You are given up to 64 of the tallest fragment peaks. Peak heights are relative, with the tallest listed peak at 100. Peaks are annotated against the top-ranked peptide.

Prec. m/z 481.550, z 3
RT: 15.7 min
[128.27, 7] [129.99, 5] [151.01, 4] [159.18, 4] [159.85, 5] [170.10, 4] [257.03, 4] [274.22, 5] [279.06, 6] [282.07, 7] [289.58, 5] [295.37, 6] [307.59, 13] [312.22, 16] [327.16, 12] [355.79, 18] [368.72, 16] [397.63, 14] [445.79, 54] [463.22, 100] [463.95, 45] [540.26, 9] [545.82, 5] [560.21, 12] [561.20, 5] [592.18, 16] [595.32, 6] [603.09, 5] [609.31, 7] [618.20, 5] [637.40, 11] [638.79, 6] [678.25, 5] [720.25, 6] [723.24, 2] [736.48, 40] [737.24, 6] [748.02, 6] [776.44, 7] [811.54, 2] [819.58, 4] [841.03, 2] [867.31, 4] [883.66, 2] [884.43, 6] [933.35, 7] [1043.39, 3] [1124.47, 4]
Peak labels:
m/z 274.22: y2 +VR
m/z 540.26: y4 +EH
m/z 736.48: y6 +PV
m/z 368.72: y6++
m/z 883.66: y7 +M(ox)
m/z 592.18: y10++ +GEN
m/z 678.25: y12++ +GD
m/z 560.21: b6
m/z 327.16: y8-H2O+++
m/z 561.20: b6 iso1
Top candidate: SGDGENM(ox)PVEHVR
Posterior probability: 99%
Calculated mass: 1441.6256 Da
Intensity explained: 23%
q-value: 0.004
Neutral mass: 1441.628 Da
Order not fixed by the main ion series: G2-D3, G4-N6, P8-V9, E10-H11, V12-R13

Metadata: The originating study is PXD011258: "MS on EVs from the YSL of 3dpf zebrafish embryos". Sample species: Danio rerio. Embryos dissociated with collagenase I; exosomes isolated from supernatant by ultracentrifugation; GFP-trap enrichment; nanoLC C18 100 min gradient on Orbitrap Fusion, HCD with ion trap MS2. Digestion enzyme: trypsin. Mass spectrometer LTQ Orbitrap, fragmentation HCD. Fragment tolerance: 0.5 m/z.